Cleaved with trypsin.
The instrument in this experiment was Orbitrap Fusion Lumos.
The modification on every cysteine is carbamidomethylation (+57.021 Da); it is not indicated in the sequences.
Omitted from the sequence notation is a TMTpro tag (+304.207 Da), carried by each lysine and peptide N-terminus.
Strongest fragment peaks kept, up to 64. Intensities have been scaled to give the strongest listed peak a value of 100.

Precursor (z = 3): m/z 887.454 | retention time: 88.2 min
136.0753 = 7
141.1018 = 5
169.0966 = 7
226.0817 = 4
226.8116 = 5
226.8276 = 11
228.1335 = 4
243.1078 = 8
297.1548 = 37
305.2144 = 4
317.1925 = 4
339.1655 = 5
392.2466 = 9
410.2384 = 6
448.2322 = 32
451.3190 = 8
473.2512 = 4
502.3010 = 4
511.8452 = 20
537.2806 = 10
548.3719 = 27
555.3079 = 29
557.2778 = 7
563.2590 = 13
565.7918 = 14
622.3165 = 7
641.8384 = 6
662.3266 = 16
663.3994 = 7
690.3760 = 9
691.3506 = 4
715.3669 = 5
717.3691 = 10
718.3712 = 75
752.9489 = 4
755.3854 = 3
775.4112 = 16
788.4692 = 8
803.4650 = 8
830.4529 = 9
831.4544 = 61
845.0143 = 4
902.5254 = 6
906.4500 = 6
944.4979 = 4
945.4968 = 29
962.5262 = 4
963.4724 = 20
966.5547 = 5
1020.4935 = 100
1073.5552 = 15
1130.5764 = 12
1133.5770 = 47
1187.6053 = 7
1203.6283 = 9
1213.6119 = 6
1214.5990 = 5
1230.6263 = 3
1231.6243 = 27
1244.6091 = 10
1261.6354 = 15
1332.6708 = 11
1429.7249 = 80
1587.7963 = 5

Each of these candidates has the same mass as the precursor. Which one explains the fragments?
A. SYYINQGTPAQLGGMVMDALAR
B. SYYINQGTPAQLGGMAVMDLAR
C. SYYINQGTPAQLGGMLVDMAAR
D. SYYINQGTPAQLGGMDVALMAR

C.

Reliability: 0.99
Peaks accounted for: 136.0753 imm Y | 141.1018 internal-PA-CO | 169.0966 internal-PA | 228.1335 internal-IN | 243.1078 internal-NQ | 297.1548 internal-PAQ | 305.2144 cleaved tag | 317.1925 y3 | 392.2466 b1 | 410.2384 internal-PAQL | 448.2322 y4 | 555.3079 b2 | 563.2590 y5 | 622.3165 y12-H2O^2 | 662.3266 y6 | 690.3760 a3 | 715.3669 y14^2 | 718.3712 b3 | 775.4112 y7 | 803.4650 a4 | 831.4544 b4 | 906.4500 y8 | 945.4968 b5 | 963.4724 y9 | 1020.4935 y10 | 1073.5552 b6 | 1130.5764 b7 | 1133.5770 y11 | 1203.6283 a8 | 1213.6119 b8-H2O | 1214.5990 b8-NH3 | 1231.6243 b8 | 1244.6091 y12-NH3 | 1261.6354 y12 | 1332.6708 y13 | 1429.7249 y14 | 1587.7963 y16